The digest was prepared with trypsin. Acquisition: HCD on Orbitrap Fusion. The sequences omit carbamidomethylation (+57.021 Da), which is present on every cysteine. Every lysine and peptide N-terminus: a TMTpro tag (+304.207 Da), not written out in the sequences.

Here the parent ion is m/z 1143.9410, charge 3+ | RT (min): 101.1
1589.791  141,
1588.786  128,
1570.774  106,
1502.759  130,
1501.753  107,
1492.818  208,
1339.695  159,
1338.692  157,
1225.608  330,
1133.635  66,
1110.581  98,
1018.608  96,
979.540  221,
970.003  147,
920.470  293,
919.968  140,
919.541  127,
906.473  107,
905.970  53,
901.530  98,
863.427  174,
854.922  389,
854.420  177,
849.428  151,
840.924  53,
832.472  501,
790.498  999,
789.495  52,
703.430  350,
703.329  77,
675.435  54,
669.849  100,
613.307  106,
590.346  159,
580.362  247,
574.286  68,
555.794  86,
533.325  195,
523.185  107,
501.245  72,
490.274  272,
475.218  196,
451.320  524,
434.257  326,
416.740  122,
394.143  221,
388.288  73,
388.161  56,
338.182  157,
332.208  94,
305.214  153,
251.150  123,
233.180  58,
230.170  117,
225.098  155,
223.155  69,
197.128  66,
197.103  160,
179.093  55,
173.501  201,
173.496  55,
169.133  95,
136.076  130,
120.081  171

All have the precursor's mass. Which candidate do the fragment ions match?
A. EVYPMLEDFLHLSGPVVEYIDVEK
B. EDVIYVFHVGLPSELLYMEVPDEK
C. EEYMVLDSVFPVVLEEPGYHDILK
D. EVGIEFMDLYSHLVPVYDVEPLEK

Answer: D
Totals of matched b and y ions: 4 for A, 3 for B, 2 for C and 20 for D.

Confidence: 0.99
Peak labels: 790.50 (y4), 451.32 (y1), 832.47 (b5), 703.43 (b4), 1225.61 (b8), 434.26 (b1), 920.47 (b13^2+i), 580.36 (y2), 979.54 (b6), 394.14 (internal FMD), 1492.82 (y10), 475.22 (internal PVYD), 533.33 (b2), 854.42 (b12-H2O^2), 863.43 (b12^2), 120.08 (imm. F), 197.10 (internal SH-CO), 1339.70 (b9+i), 590.35 (b3), 338.18 (internal SHL), 1338.69 (b9), 225.10 (internal SH), 305.21 (intact tag), 1589.79 (b11+i), 919.97 (b13^2), 136.08 (imm. Y), 1502.76 (b10+i), 1588.79 (b11), 919.54 (y5), 251.15 (internal HL), 523.19 (internal EFMD), 1501.75 (b10), 1570.77 (b11-H2O), 901.53 (y5-H2O), 1110.58 (b7), 1018.61 (y6), 169.13 (internal VP-CO), 703.33 (internal PVYDVE), 501.25 (internal LYSH), 223.16 (internal HL-CO), 574.29 (internal PVYDV), 1133.64 (y7), 197.13 (internal VP), 388.16 (internal YSH), 675.44 (y3-H2O)